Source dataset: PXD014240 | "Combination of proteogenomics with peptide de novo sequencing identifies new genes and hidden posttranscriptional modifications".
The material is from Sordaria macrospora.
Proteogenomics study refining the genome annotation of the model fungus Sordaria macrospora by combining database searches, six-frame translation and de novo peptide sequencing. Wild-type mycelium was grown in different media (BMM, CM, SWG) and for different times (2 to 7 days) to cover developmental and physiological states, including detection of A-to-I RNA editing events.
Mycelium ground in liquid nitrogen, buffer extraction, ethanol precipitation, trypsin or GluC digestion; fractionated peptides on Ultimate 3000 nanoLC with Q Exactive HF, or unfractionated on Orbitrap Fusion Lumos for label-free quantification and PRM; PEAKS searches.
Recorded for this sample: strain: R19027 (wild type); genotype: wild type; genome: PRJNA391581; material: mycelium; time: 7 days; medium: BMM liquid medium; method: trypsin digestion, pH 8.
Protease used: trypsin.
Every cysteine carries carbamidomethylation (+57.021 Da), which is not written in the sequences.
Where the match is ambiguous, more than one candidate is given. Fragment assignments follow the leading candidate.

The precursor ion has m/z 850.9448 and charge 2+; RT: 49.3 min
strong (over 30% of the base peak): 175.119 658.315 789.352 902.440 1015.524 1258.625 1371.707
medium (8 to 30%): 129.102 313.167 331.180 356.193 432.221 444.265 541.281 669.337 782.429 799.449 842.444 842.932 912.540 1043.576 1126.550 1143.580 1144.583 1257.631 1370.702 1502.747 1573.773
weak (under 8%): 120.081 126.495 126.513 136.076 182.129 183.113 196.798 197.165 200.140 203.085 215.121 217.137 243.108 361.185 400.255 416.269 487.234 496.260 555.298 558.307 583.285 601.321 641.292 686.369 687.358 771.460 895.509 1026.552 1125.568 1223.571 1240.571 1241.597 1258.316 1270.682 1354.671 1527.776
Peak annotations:
175.119,y_1+
361.185,y_3+
432.221,y_4+
658.315,y_6+
789.352,y_7+
902.440,y_8+
1015.524,y_9+
1143.580,y_10+
1257.631,y_11+
1370.702,y_12+
200.140,b_2+
331.180,b_3+
444.265,b_4+
558.307,b_5+
686.369,b_6+
799.449,b_7+
912.540,b_8+
1043.576,b_9+
641.292,y_6-NH3+
1125.568,y_10-H2O+
1126.550,y_10-NH3+
182.129,b_2-H2O+
183.113,b_2-NH3+
313.167,b_3-H2O+
541.281,b_5-NH3+
669.337,b_6-NH3+
782.429,b_7-NH3+
895.509,b_8-NH3+
1026.552,b_9-NH3+
416.269,a_4+
771.460,a_7+
203.085,AM internal
243.108,NQ internal
356.193,LNQ internal
487.234,MLNQ internal
1144.583,y_10+ iso1
Assignment: KAMLNQILMPEAADR (0.99)
PTMs: none
Chemical formula: C72H125N21O22S2
Calculated monoisotopic mass: 1699.8749 Da
Precursor error: +0.1 ppm
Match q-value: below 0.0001
Protein match: Uncharacterized protein (SMACR_09066, A0A8S9A332)
Position in protein: 55-69
Species: Sordaria macrospora
Measured neutral mass: 1699.875 Da